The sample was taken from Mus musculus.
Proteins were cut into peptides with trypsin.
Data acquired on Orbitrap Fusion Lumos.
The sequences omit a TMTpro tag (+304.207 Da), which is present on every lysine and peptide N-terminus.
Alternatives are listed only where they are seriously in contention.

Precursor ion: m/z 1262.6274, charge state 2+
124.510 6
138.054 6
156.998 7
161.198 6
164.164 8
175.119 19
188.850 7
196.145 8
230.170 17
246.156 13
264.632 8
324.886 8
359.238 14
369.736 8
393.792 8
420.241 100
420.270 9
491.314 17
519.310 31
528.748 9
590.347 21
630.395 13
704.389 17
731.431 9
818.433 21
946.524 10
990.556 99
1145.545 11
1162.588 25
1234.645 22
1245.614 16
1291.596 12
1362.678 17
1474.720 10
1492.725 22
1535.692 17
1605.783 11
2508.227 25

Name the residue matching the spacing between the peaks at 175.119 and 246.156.
The residue mass of alanine (A) is 71.037, which matches the gap of 71.037.

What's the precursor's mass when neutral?
From (m/z − 1.00728) × 2 we get 2523.240 Da.

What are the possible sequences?
- DVANNTNEEAGDGTTTATVLAR (confidence 99%)

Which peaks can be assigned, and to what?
[(175.119, "y_1"), (246.156, "y_2"), (359.238, "y_3"), (630.395, "y_6"), (990.556, "y_10"), (1362.678, "y_14"), (1605.783, "y_16"), (420.241, "b_1"), (519.310, "b_2"), (590.347, "b_3"), (704.389, "b_4"), (818.433, "b_5"), (1291.596, "b_9"), (1145.545, "b_8-NH3"), (491.314, "a_2")]

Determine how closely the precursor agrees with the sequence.
A theoretical m/z of 1262.6259 puts the error at +1.2 ppm.

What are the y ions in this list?
y1, y2, y3, y6, y10, y14 and y16.

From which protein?
60 kDa heat shock protein, mitochondrial (Hspd1, P63038), residues 100 to 121.

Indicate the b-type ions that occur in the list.
b1, b2, b3, b4, b5 and b9.